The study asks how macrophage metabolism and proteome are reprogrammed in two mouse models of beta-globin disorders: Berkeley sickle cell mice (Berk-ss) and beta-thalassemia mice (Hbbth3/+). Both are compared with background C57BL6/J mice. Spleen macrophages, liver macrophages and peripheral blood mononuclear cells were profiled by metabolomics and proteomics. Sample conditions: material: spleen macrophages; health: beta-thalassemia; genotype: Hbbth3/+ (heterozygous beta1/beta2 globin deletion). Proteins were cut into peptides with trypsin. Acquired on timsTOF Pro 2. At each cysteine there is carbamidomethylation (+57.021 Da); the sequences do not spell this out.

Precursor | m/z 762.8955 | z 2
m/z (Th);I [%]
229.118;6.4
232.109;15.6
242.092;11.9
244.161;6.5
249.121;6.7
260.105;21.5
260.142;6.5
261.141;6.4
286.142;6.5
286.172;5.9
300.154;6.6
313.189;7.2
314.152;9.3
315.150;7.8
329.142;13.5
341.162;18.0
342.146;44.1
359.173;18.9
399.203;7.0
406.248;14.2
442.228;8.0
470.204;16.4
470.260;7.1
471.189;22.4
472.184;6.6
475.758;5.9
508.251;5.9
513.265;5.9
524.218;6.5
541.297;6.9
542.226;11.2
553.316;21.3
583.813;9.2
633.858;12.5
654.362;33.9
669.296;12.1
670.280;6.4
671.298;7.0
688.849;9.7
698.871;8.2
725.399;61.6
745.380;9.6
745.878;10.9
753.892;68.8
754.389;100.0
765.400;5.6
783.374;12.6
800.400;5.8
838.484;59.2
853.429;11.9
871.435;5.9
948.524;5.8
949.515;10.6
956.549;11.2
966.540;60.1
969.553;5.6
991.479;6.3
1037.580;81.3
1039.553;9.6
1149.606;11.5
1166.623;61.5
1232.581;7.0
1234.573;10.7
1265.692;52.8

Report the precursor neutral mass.
Applying (m/z − 1.00728) × 2 yields 1523.776 Da.

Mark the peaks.
406.248 y3 +MKK; 553.316 y4 +F; 654.362 y5 +T; 725.399 y6 +A; 838.484 y7 +L; 966.540 y8 +Q; 1037.580 y9 +A; 1166.623 y10 +E; 583.813 y10^2; 1265.692 y11 +V; 698.871 y12^2 +M; 260.105 b2 +QM; 359.173 b3 +V; 800.400 b7; 871.435 b8 +A; 948.524 y8-H2O; 949.515 y8-NH3; 1149.606 y10-NH3; 242.092 b2-H2O; 341.162 b3-H2O; 342.146 b3-NH3; 470.204 b4-H2O; 471.189 b4-NH3; 542.226 b5-NH3; 669.296 b6-H2O; 670.280 b6-NH3; 783.374 b7-NH3; 853.429 b8-H2O; 1232.581 b11-H2O; 232.109 a2; 753.892 parent-H2O^2; 754.389 parent-NH3^2; 229.118 internal-VE; 249.121 internal-TF; 260.142 internal-MK; 300.154 internal-VEA; 313.189 internal-AQL; 329.142 internal-EAQ; 442.228 internal-EAQL

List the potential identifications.
QMVEAQLATFMKK
Confidence: very strong
Competing matches: -

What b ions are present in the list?
b2, b3, b7 and b8.

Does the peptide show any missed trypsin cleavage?
The sequence shows 1: after K12.

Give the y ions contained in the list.
y3, y4, y5, y6, y7, y8, y9, y10, y11 and y12.